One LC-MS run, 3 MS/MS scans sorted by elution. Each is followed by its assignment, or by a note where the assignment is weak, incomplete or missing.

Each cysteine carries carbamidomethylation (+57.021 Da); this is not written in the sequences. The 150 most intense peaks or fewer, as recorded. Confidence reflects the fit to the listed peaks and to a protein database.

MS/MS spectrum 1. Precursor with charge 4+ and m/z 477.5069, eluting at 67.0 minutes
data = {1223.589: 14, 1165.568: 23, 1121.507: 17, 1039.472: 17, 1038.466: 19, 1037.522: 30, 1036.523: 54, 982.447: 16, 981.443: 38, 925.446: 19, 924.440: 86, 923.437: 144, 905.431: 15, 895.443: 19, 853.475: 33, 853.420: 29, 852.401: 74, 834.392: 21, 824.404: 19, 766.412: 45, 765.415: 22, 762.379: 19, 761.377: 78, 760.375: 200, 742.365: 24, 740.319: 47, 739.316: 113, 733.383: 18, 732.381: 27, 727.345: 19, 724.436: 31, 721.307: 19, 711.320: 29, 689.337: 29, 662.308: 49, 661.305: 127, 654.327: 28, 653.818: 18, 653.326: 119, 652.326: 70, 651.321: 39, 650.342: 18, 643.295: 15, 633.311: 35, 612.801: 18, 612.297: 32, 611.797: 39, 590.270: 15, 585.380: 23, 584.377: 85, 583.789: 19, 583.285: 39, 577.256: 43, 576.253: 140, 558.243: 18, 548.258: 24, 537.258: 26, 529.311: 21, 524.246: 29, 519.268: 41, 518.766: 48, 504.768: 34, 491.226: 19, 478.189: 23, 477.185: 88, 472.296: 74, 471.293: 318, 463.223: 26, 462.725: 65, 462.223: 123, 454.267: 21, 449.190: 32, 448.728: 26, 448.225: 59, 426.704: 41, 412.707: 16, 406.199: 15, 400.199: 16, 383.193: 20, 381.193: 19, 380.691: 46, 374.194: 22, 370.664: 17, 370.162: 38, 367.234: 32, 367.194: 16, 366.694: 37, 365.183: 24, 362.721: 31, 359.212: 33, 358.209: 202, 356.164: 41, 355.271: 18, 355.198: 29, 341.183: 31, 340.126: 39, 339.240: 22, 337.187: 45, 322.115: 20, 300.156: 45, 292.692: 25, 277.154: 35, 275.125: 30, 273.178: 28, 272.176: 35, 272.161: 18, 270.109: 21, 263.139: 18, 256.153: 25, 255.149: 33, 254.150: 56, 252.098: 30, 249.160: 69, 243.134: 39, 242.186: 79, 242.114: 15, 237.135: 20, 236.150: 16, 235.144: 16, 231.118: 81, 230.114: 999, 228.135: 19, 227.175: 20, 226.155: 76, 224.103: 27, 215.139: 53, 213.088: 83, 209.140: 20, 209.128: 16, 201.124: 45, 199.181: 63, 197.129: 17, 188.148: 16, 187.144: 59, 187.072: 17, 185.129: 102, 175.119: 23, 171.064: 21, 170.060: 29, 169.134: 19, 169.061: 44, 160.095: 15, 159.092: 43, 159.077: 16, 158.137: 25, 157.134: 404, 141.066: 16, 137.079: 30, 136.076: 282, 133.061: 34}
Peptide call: not identified

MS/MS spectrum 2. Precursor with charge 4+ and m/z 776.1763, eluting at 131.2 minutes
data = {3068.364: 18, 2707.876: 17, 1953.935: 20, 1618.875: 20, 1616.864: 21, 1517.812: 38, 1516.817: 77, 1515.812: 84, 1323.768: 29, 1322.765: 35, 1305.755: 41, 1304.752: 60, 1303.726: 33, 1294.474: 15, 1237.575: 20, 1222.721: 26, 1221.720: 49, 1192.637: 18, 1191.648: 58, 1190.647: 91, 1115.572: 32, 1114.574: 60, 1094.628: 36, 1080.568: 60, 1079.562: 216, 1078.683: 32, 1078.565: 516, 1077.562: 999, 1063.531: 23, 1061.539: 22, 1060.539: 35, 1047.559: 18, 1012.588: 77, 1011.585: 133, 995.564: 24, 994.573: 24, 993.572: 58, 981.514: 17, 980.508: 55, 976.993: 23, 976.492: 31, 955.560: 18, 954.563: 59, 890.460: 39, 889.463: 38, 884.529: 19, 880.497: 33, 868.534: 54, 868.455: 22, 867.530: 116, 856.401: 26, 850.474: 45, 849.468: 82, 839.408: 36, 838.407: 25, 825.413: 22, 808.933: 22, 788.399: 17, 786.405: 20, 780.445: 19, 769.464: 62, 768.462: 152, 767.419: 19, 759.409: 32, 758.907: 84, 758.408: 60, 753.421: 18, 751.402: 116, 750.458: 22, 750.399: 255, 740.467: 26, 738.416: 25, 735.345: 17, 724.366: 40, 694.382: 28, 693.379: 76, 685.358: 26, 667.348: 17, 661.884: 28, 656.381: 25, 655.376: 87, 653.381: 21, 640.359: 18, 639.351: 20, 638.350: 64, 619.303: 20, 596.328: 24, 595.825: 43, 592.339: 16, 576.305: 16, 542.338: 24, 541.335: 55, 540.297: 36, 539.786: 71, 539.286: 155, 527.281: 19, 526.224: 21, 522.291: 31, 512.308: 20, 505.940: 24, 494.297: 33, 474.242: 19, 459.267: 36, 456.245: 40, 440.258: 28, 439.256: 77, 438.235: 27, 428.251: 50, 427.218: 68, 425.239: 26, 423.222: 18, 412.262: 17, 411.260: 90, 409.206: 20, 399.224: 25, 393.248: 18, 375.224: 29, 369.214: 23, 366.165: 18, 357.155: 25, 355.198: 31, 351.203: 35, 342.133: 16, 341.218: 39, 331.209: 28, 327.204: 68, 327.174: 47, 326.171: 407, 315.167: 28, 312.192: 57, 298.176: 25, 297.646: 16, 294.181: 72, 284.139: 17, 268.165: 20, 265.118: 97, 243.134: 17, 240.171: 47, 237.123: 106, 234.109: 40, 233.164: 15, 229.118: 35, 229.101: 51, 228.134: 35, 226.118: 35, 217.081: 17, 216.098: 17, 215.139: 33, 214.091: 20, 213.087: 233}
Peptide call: not identified

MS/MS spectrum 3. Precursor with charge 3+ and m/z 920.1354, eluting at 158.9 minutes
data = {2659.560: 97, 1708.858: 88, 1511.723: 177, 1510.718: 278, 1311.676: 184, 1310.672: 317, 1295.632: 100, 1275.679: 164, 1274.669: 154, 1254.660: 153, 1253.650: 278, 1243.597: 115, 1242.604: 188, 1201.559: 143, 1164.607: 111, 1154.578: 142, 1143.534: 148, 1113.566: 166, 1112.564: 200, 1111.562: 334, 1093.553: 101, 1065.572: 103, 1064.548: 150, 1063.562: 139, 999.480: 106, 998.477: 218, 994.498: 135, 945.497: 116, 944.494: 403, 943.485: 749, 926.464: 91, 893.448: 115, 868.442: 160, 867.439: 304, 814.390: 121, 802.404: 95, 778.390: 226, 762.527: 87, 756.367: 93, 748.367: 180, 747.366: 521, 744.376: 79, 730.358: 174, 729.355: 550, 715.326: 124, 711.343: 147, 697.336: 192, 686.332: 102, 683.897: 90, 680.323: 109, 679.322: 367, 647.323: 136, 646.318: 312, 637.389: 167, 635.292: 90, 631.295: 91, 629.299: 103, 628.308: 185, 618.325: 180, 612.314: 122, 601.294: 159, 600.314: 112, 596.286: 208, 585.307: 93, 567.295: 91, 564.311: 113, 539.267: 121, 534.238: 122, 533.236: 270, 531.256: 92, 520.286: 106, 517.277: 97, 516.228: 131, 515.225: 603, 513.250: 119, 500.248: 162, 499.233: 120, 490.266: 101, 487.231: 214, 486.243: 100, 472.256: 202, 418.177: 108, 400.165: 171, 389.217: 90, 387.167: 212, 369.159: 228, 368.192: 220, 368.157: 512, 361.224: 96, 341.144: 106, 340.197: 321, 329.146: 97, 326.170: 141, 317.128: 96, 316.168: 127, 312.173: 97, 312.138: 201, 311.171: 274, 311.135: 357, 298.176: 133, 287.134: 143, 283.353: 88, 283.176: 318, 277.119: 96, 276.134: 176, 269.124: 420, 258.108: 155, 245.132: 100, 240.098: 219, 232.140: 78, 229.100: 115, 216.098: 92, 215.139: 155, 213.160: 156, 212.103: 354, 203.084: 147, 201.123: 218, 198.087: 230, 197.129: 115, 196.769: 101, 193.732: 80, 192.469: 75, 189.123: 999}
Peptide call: no confident match

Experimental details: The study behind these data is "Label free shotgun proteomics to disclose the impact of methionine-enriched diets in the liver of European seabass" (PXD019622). Sample from Dicentrarchus labrax. Experimental condition: material: liver; time: 85 days of feeding. The proteins underwent trypsin digestion. Recorded on Q Exactive.